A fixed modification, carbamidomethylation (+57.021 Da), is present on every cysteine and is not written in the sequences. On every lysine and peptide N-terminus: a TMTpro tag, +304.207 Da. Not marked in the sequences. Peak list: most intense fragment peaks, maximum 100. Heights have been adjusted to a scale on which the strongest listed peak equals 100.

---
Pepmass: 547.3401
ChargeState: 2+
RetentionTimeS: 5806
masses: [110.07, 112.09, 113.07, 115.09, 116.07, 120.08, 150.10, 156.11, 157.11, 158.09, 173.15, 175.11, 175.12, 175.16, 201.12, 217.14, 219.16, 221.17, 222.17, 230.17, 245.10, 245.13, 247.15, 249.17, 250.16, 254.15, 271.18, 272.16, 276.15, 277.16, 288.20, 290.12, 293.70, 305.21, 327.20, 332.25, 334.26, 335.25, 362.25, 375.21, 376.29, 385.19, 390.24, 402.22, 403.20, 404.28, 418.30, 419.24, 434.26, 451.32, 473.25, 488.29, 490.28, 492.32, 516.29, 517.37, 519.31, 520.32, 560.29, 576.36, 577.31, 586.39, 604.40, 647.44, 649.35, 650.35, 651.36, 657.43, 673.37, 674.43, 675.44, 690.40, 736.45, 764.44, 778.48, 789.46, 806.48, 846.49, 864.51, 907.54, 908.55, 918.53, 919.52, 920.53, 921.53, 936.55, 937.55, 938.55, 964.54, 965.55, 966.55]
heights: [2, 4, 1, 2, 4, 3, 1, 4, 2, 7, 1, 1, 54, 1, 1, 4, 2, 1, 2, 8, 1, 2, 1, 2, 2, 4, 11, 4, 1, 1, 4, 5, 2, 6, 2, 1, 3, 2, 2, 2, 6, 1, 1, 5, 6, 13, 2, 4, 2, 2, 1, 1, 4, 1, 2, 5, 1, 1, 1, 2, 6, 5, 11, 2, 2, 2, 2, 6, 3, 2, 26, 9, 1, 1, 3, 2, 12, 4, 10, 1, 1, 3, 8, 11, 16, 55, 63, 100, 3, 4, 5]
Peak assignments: [(112.09, "imm. R-NH3"), (157.11, "y1-H2O+"), (158.09, "y1-NH3+"), (175.12, "y1+"), (254.15, "internal LSA-H2O"), (271.18, "y2-NH3+"), (272.16, "internal LSA"), (288.20, "y2+"), (290.12, "internal SAM"), (305.21, "tag ion"), (376.29, "a1+"), (402.22, "y3-NH3+"), (403.20, "internal LSAM"), (404.28, "b1+"), (419.24, "y3+"), (473.25, "y4-NH3+"), (490.28, "y4+"), (517.37, "b2+"), (560.29, "y5-NH3+"), (577.31, "y5+"), (586.39, "b3-H2O+"), (604.40, "b3+"), (647.44, "a4+"), (657.43, "b4-H2O+"), (673.37, "y6-NH3+"), (675.44, "b4+"), (690.40, "y6+"), (778.48, "a5+"), (806.48, "b5+")]
Assignment: VLSAMIR
Estimated confidence: 99%
Other candidates: none
Mods: only the fixed ones; Intensity explained: 38%; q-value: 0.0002; Residues whose order the peaks leave open: none

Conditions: Organism(s): Homo sapiens. Peptides were produced with trypsin as the protease. Instrument: Orbitrap Exploris 480; fragmentation: HCD.